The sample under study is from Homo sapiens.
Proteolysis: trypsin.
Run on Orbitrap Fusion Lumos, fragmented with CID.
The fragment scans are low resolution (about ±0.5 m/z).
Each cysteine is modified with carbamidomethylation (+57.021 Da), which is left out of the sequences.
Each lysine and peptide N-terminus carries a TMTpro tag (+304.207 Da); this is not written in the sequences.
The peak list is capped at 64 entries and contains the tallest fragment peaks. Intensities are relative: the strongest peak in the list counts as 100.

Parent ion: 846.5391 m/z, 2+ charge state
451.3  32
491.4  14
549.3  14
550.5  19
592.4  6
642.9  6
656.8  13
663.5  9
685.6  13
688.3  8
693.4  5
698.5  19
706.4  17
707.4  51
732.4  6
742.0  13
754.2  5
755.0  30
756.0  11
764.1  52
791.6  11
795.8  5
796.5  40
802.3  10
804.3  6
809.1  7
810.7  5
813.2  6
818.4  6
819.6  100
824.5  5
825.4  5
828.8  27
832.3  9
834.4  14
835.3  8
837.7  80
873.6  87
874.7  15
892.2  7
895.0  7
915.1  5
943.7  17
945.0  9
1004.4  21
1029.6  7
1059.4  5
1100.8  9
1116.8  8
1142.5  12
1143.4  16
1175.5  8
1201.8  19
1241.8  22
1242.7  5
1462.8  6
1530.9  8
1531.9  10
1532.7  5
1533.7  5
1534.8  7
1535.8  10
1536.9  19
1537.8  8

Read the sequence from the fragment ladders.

Neutral mass 1691.064 Da (precursor m/z 846.5391, 2+).

y series from the C-terminal end, starting value H2O + H+ (19.018):
y1 451.3: +432.3 = K(+304.21)
y2 550.5: +99.2 = V
y3 663.5: +113.0 = L/I
y5 873.6: +210.1 = a gap, perhaps L/I + P
y7 1100.8: +227.2 = a gap, perhaps A + R, or L/I + N, or Q + V
y8 1201.8: +101.0 = T
Subtract the last y ion from the whole peptide (MH+): 490.3 = W with the terminal +304.21

b series, read from the N-terminus, starting from a proton (1.007):
b1 491.4: +490.4 = W with the terminal +304.21
b2 592.4: +101.0 = T
b3 706.4: +114.0 = N
b4 819.6: +113.2 = L/I
b6 1029.6: +210.0 = a gap, perhaps L/I + P
b8 1241.8: +212.2 = a gap, perhaps D + P, or L/I + V
From the final b ion to the whole peptide (MH+ minus water): 432.3 = K(+304.21)

Putting the steps together: WTNL{210.0}LVK. This is not a full sequence. Read L as L or I.

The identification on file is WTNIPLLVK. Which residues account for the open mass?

- PL: calculated 210.137, observed 210.0
Peptide mass: 1691.063 Da (calculated).

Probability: 99%
Fragment matches: 451.3 -> y1 +K; 550.5 -> y2 +V; 663.5 -> y3 +L; 873.6 -> y5 +PL; 1100.8 -> y7 +NI; 1201.8 -> y8 +T; 491.4 -> b1 +W; 592.4 -> b2 +T; 706.4 -> b3 +N; 819.6 -> b4 +I; 1029.6 -> b6 +PL; 1241.8 -> b8 +LV; 688.3 -> b3-H2O; 837.7 -> parent-H2O^2; 874.7 -> y5 isotope; 1242.7 -> b8 isotope